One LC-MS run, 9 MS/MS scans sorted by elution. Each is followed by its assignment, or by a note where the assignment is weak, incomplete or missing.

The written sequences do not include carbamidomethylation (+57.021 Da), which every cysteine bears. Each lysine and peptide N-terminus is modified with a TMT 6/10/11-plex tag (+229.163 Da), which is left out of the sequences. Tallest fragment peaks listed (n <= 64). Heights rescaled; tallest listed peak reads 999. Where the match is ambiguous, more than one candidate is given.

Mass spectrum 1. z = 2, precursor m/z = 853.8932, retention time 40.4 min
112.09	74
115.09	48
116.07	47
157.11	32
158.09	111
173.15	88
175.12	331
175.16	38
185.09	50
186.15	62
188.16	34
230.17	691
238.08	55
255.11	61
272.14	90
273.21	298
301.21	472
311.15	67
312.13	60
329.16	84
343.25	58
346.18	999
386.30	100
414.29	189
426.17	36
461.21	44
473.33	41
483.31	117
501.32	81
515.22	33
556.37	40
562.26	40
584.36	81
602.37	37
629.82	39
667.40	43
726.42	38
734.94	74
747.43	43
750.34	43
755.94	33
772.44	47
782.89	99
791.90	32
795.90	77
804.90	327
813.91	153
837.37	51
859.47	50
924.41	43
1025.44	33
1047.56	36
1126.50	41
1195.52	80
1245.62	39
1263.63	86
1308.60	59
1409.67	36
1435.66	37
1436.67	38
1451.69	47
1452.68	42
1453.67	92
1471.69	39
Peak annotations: 175.12 = y1+ +R, 346.18 = y3+ +GN, 461.21 = y4+ +N(deam), 562.26 = y5+ +T, 750.34 = y7+ +ST, 837.37 = y8+ +S, 301.21 = b1+ +A, 414.29 = b2+ +L, 501.32 = b3+ +S, 602.37 = b4+ +T, 157.11 = y1-H2O+, 158.09 = y1-NH3+, 272.14 = y2-NH3+, 329.16 = y3-NH3+, 1195.52 = y12-H3PO4+, 1308.60 = y13-H3PO4+, 483.31 = b3-H2O+, 584.36 = b4-H2O+, 772.44 = b6-H3PO4+, 859.47 = b7-H3PO4+, 1047.56 = b9-H3PO4+, 1263.63 = b11-H3PO4+, 273.21 = a1+, 386.30 = a2+, 473.33 = a3+, 804.90 = prec-H3PO4++, 112.09 = imm R-NH3, 230.17 = intact tag
Sequence: ALSTTS(ph)SSTTN(deam)GNR (confidence 90%)

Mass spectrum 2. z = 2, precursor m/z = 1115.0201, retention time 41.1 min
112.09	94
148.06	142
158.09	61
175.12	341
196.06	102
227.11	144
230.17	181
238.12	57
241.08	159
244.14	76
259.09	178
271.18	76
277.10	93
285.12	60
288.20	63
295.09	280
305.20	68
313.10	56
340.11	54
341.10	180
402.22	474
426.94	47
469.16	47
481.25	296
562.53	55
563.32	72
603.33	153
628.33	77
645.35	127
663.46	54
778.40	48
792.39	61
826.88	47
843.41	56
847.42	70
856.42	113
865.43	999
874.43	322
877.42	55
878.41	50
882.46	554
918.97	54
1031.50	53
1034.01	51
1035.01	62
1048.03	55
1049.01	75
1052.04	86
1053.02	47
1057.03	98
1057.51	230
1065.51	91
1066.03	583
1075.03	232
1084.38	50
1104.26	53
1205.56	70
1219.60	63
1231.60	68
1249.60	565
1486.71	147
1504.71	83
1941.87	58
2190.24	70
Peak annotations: 175.12 = y1+ +R, 288.20 = y2+ +L, 563.32 = y5+ +SST, 1065.51 = y11+, 1249.60 = y13+ +PS, 1504.71 = y16+ +PGT, 402.22 = b2+ +GN(deam), 158.09 = y1-NH3+, 271.18 = y2-NH3+, 847.42 = y9-H2O+, 1231.60 = y13-H2O+, 1486.71 = y16-H2O+, 882.46 = b7-H3PO4+, 1066.03 = prec-H3PO4++, 112.09 = imm R-NH3, 230.17 = intact tag
Sequence: GN(deam)S(ph)RPGTPSAEGGSTSSTLR (confidence 90%)

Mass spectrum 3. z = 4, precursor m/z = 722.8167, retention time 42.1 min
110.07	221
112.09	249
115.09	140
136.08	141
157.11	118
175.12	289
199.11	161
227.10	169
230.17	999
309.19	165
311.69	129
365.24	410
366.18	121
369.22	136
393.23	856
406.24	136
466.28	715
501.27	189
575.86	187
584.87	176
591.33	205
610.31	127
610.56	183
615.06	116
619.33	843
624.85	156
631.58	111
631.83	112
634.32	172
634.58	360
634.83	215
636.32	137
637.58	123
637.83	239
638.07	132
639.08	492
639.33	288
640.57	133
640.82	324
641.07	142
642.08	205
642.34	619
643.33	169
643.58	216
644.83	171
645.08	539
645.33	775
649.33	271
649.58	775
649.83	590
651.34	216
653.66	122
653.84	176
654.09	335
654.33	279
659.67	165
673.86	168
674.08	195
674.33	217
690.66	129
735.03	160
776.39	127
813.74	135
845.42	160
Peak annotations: 175.12 = y1+ +R, 369.22 = y3+ +PP, 466.28 = y4+ +P, 311.69 = y5++ +R, 393.23 = b1+ +Y, 619.33 = b3+ +PE, 845.42 = b5+ +PE, 501.27 = b6++ +R, 157.11 = y1-H2O+, 365.24 = a1+, 591.33 = a3+, 110.07 = imm H, 112.09 = imm R-NH3, 136.08 = imm Y, 230.17 = intact tag
Sequence: YPEPERPS(ph)S(ph)RASHS(ph)SERPPPR (confidence 10%) or YPEPERPSS(ph)RASHS(ph)S(ph)ERPPPR (confidence 10%) or YPEPERPS(ph)SRASHS(ph)S(ph)ERPPPR (confidence 10%) or YPEPERPSS(ph)RAS(ph)HS(ph)SERPPPR (confidence 10%)
These differ only in where the modification sits.

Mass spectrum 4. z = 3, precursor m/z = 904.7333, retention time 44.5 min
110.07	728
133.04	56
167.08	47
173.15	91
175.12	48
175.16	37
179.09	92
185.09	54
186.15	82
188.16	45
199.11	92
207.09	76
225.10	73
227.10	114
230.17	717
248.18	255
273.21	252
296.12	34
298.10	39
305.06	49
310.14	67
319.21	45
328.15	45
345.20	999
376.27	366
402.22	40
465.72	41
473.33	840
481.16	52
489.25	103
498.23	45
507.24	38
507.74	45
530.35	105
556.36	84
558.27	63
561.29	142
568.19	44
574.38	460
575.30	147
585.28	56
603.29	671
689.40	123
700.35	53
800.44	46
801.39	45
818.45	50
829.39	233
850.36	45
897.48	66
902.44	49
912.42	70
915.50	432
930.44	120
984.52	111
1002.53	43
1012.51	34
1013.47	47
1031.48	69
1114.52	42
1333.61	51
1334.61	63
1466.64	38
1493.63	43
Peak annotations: 376.27 = y1+ +K, 473.33 = y2+ +P, 574.38 = y3+ +T, 689.40 = y4+ +D, 818.45 = y5+ +E, 915.50 = y6+ +P, 1002.53 = y7+ +S, 345.20 = b1+ +N(deam), 402.22 = b2+ +G, 556.36 = y3-H2O+, 800.44 = y5-H2O+, 897.48 = y6-H2O+, 984.52 = y7-H2O+, 561.29 = y8-H2O++, 585.28 = b4-H3PO4+, 912.42 = b7-H3PO4+, 1013.47 = b8-H3PO4+, 1114.52 = b9-H3PO4+, 850.36 = b15-H3PO4++, 167.08 = SP-H2O internal, 185.09 = SP internal, 199.11 = TP internal, 207.09 = HS-H2O internal, 225.10 = HS internal, 227.10 = PE internal, 298.10 = CH internal, 310.14 = PET-H2O internal, 328.15 = PET internal, 110.07 = imm H, 133.04 = imm C(cam), 230.17 = intact tag
Sequence: N(deam)GS(ph)NPETTTSGGCHSPEDTPK (confidence 90%)

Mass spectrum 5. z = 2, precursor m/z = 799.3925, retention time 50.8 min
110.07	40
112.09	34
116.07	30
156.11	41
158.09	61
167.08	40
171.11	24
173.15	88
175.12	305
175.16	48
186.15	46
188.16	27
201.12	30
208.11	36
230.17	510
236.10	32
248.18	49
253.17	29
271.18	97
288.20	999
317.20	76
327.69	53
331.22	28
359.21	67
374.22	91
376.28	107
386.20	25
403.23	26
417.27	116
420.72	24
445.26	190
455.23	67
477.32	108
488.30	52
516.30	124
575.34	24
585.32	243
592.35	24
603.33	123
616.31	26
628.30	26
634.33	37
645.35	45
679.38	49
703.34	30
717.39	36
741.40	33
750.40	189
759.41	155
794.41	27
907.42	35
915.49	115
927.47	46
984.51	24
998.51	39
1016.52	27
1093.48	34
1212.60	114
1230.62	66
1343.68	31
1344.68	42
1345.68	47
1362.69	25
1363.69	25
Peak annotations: 175.12 = y1+ +R, 288.20 = y2+ +I, 403.23 = y3+ +D, 717.39 = y7+, 915.49 = y9+ +PT, 317.20 = b1+ +S, 374.22 = b2+ +G, 445.26 = b3+ +A, 516.30 = b4+ +A, 158.09 = y1-NH3+, 271.18 = y2-NH3+, 386.20 = y3-NH3+, 984.51 = y10-H3PO4+, 585.32 = b5-H3PO4+, 927.47 = b9-H3PO4+, 998.51 = b10-H3PO4+, 1212.60 = b12-H3PO4+, 417.27 = a3+, 488.30 = a4+, 750.40 = prec-H3PO4++, 171.11 = AV internal, 112.09 = imm R-NH3, 230.17 = intact tag
Sequence: SGAAS(ph)PTGSAVDIR (confidence 80%) or SGAASPT(ph)GSAVDIR (confidence 15%)
These differ only in where the modification sits.

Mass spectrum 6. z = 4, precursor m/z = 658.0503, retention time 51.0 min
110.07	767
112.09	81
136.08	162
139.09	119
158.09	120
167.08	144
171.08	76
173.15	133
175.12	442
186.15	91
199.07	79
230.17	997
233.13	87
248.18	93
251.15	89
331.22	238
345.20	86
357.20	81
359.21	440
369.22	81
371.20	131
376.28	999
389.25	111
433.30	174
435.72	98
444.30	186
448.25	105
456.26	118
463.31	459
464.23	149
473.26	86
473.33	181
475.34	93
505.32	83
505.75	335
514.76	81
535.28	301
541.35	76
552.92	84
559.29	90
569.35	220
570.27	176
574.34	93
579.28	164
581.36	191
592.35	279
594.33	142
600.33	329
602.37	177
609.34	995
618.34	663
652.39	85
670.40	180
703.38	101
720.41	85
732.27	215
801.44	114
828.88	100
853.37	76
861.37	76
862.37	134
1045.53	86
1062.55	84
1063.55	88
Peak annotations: 175.12 = y1+ +R, 448.25 = y4+ +TAT, 535.28 = y5+ +S, 359.21 = b1+ +E, 456.26 = b2+ +P, 569.35 = b3+ +L, 670.40 = b4+ +T, 801.44 = b5+ +M, 158.09 = y1-NH3+, 652.39 = b4-H2O+, 331.22 = a1+, 541.35 = a3+, 110.07 = imm H, 112.09 = imm R-NH3, 230.17 = intact tag
Sequence: EPLTMHSDREDDTAS(ph)VSTATR as its M+1 isotope (confidence 60%) or EPLTMHS(ph)DREDDTASVSTATR as its M+1 isotope (confidence 20%) or EPLTMHSDREDDT(ph)ASVSTATR as its M+1 isotope (confidence 5%)
These differ only in where the modification sits.

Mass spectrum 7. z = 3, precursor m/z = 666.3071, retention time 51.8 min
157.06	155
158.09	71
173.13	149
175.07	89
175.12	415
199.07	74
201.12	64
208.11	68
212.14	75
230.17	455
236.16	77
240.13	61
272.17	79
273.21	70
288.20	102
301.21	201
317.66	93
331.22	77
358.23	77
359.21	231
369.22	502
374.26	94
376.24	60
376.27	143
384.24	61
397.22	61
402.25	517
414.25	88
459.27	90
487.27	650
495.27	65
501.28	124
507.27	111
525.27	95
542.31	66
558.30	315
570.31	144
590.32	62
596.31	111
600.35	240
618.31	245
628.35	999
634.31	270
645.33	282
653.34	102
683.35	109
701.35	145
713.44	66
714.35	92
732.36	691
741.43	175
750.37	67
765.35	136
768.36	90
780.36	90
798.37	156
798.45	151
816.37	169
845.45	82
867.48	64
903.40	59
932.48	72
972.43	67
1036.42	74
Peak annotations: 175.12 = y1+ +R, 272.17 = y2+ +P, 369.22 = y3+ +P, 816.37 = y8+, 301.21 = b1+ +A, 402.25 = b2+ +T, 628.35 = b4+ +PE, 741.43 = b5+ +L, 798.45 = b6+ +G, 158.09 = y1-NH3+, 525.27 = y5-H2O+, 596.31 = y6-H2O+, 683.35 = y7-H2O+, 798.37 = y8-H2O+, 384.24 = b2-H2O+, 867.48 = b7-H2O+, 273.21 = a1+, 374.26 = a2+, 600.35 = a4+, 713.44 = a5+, 230.17 = intact tag
Sequence: ATPELGSS(ph)EN(deam)SASSPPR (confidence 75%) or ATPELGSSENSASS(ph)PPR as its M+1 isotope (confidence 10%)

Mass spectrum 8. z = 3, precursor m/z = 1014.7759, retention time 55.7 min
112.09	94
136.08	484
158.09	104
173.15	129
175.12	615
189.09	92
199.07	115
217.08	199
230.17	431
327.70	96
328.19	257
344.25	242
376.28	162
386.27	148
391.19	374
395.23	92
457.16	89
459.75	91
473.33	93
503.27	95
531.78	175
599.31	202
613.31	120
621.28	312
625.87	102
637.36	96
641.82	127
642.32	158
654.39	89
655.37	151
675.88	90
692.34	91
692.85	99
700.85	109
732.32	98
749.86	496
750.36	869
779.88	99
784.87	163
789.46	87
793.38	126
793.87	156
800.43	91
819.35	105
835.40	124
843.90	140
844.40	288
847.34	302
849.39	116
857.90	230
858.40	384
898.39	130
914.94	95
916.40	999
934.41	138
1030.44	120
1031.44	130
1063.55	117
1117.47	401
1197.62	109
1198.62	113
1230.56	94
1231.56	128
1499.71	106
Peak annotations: 175.12 = y1+ +R, 391.19 = y3+ +SE, 621.28 = y5+ +TE, 386.27 = b1+ +R, 654.39 = b4+ +GPN, 327.70 = b4++, 459.75 = b6++ +YT, 503.27 = b7++ +S, 531.78 = b8++ +G, 613.31 = b9++ +Y, 641.82 = b10++ +G, 692.34 = b11++ +T, 158.09 = y1-NH3+, 732.32 = y6-H2O+, 819.35 = y7-H3PO4+, 916.40 = y8-H3PO4+, 1030.44 = y9-H3PO4+, 1117.47 = y10-H3PO4+, 1230.56 = y11-H3PO4+, 637.36 = b4-NH3+, 800.43 = b5-NH3+, 112.09 = imm R-NH3, 136.08 = imm Y, 230.17 = intact tag, 642.32 = b10++ iso1, 692.85 = b11++ iso1, 1031.44 = y9-H3PO4+ iso1, 1231.56 = y11-H3PO4+ iso1
Sequence: RGPNYTSGYGTNSELSNPS(ph)ETESER as its M+1 isotope (confidence 85%) or RGPNYTSGYGTNSELS(ph)NPSETESER as its M+1 isotope (confidence 15%)
These differ only in where the modification sits.

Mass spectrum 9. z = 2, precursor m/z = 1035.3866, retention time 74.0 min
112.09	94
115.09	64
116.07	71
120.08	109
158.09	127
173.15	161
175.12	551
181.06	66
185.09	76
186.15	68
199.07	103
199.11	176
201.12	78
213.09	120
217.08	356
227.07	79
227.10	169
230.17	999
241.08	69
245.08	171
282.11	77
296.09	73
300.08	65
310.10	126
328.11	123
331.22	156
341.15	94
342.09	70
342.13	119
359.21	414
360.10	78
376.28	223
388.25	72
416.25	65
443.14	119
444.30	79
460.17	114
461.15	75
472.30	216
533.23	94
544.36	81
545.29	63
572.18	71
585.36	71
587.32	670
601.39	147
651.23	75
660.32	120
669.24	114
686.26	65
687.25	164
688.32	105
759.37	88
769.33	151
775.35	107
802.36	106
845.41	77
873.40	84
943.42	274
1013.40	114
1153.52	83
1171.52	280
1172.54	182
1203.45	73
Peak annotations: 175.12 = y1+ +R, 769.33 = y6+, 1013.40 = y8+ +ED, 416.25 = b1+ +W, 545.29 = b2+ +E, 660.32 = b3+ +D, 775.35 = b4+ +D, 158.09 = y1-NH3+, 1203.45 = b8-H3PO4+, 388.25 = a1+, 112.09 = imm R-NH3, 120.08 = imm F, 230.17 = intact tag
Sequence: WEDDS(ph)DEDMSNFDR (confidence 99%)

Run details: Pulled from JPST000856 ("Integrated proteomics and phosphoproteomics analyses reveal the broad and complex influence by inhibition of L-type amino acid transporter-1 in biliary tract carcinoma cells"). Sample from Homo sapiens. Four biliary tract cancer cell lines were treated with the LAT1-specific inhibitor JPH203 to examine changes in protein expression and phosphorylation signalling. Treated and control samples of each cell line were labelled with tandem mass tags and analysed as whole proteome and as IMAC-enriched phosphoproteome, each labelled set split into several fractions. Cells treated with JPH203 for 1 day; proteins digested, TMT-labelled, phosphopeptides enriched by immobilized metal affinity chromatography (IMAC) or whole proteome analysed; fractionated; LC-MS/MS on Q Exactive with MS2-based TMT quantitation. Experimental condition: strain: KKU-055; material: biliary tract cancer cells; extract: IMAC phosphopeptide enrichment. Digestion protease: trypsin. The data come from Q Exactive.